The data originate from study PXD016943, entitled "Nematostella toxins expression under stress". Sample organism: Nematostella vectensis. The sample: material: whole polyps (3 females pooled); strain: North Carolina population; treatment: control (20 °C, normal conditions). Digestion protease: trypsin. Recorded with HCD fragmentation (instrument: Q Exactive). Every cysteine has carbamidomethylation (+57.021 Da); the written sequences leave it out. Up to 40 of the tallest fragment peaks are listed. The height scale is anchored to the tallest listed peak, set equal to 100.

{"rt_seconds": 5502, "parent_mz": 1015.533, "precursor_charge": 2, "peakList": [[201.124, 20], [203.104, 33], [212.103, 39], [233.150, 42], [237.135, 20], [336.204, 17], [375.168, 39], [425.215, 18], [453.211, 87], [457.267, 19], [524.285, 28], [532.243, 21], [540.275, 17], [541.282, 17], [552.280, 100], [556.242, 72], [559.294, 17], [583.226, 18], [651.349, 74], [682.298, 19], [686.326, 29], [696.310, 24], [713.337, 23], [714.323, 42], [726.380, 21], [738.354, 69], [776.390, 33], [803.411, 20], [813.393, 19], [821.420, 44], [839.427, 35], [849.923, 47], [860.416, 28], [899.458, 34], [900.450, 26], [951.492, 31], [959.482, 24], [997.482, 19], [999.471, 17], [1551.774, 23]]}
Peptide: SEVHVVSTPTKDAAEFVTI 0.90
Modifications: none
Monoisotopic mass: 2029.0368 Da
Source protein: Vitellogenin (NEMVEDRAFT_v1g205229, A7S177)
Location: 1104-1122
Taxon: Nematostella vectensis
Cleavage: one end was not made by the enzyme
Residues the ladder does not order: S1-H4, S7-T8, P9-E15, T18-I19
Fragment annotation:
m/z 233.150: y2
m/z 336.204: int. VHV
m/z 425.215: a4
m/z 453.211: b4
m/z 524.285: a5
m/z 552.280: b5
m/z 651.349: b6
m/z 776.390: b15 2+
m/z 821.420: b8-H2O
m/z 839.427: b8
m/z 849.923: b16 2+
m/z 899.458: b17 2+
m/z 1551.774: b15